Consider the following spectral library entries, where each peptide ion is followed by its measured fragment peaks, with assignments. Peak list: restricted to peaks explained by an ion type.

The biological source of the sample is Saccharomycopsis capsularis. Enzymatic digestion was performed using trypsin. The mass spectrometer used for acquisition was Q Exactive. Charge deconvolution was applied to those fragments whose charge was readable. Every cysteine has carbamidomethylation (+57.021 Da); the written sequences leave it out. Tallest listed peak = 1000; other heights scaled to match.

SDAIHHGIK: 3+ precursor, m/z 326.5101
(110.071 1000) (immonium H)
(591.332 820) (y5+)
(129.102 803) (y1-H2O+)
(147.112 656) (y1+)
(130.086 638) (y1-NH3+)
(454.275 392) (y4+)
(175.071 321) (a2+)
(203.065 321) (b2+)
(317.217 226) (y3+)
(445.230 215) (int. IHHG)
(775.454 172) (y7+)
(308.170 144) (int. HGI)
(704.419 133) (y6+)
(322.185 93) (int. AIH)
(332.144 73) (int. HHG)
(227.642 55) (y4++)
Confidence in the match: very high, 99%